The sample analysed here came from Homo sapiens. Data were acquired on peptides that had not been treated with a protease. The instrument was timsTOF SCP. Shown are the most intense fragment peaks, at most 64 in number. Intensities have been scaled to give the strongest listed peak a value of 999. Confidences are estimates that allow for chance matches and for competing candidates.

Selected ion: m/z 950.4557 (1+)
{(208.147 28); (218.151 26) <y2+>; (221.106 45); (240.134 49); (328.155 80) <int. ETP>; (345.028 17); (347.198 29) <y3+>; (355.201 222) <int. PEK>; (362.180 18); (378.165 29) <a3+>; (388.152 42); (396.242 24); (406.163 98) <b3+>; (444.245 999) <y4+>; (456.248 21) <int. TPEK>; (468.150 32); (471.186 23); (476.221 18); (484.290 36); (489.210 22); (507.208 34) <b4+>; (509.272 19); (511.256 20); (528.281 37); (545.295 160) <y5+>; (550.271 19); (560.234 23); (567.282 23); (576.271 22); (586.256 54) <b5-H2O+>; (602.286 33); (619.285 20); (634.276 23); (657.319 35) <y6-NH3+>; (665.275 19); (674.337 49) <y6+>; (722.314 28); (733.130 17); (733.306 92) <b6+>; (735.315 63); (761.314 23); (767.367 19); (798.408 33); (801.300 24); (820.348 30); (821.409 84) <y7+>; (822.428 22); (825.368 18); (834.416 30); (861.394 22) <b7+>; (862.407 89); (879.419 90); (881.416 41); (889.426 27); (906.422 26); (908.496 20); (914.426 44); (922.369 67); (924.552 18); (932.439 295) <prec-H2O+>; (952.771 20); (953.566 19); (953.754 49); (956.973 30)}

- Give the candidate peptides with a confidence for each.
  EFETPEKA
Est. probability: 0.99

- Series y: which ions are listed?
  y2, y3, y4, y5, y6 and y7.

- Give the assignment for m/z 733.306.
  m/z 733.306, ion b6+, the first 6 residues (EFETPE), charge 1+.